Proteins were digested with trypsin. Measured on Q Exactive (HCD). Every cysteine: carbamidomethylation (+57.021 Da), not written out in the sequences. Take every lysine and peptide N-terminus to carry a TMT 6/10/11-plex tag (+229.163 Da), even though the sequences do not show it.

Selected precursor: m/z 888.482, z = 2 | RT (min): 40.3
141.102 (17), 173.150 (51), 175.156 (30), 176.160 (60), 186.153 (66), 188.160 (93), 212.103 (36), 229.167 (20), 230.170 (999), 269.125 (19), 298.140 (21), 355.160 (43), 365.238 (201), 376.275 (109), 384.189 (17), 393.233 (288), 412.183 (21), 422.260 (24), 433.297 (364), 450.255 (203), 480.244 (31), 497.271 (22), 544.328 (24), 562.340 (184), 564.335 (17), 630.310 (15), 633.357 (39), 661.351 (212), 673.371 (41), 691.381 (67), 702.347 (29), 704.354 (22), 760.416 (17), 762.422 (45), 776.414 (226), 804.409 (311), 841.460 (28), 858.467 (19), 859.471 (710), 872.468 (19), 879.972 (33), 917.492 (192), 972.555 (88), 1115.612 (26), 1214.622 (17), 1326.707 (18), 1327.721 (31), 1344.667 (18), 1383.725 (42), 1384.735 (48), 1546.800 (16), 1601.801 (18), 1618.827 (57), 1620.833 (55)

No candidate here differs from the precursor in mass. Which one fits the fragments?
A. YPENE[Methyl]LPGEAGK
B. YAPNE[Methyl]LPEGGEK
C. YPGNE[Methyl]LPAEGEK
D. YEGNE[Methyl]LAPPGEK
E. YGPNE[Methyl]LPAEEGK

Candidate E.

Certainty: 90%
Interpreted peaks:
- y1, 376.275
- y2, 433.297
- y3, 562.340
- y4, 691.381
- y5, 762.422
- y6, 859.471
- y7, 972.555
- y8, 1115.612
- y10, 1326.707
- y11, 1383.725
- b1, 393.233
- b2, 450.255
- b4, 661.351
- b5, 804.409
- b6, 917.492
- b9, 1214.622
- y3-H2O, 544.328
- y4-H2O, 673.371
- y6-H2O, 841.460
- a1, 365.238
- a2, 422.260
- a4, 633.357
- a5, 776.414
- precursor-NH3++, 879.972
- internal-PN, 212.103
- internal-GPN, 269.125
- internal-PAE, 298.140
- internal-PNE[Methyl], 355.160
- internal-GPNE[Methyl], 412.183
- tag ion, 230.170
- y11 13C, 1384.735